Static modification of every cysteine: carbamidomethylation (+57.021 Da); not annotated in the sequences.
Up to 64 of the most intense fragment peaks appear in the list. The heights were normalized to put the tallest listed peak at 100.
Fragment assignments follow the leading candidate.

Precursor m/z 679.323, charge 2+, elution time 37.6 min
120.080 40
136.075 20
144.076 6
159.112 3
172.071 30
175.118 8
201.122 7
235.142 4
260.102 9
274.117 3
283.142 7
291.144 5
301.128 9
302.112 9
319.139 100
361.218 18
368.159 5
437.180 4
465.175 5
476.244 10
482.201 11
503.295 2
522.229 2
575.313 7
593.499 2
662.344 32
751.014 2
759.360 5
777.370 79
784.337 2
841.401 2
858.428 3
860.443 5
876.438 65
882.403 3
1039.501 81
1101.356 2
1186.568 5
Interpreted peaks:
ion	m/z
imm(F)	120.080
imm(Y)	136.075
a2+	144.076
b2+	172.071
y1+	175.118
a3+	291.144
b3-H2O+	301.128
b3-NH3+	302.112
b3+	319.139
y3+	361.218
int GFY	368.159
b4-NH3+	465.175
y4+	476.244
b4+	482.201
y5+	575.313
y6+	662.344
y7-H2O+	759.360
y7+	777.370
y8-H2O+	858.428
y8+	876.438
b8+	882.403
y9+	1039.501
y10+	1186.568
Peptide matches:
* NGFYVDSVDSVR: 99%
Mods: none
Elemental formula: C59H88N16O21
Calculated monoisotopic mass: 1356.6310 Da
Stretches of unproven order: N1-G2, S10-V11

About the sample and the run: Sample species: Mycolicibacterium smegmatis. Conditions of this sample: material: cells; genotype: ApeB-FLAG; treatment: anhydrotetracycline induction; dose: 10 ng/mL anhydrotetracycline; time: stationary phase (24 h); medium: Middlebrook 7H9 with 0.2% glycerol and 0.05% Tween 80; extract: anti-FLAG immunoprecipitation eluate. The peptides come from proteins digested with trypsin. How were the spectra acquired? On Orbitrap Fusion Lumos, using HCD.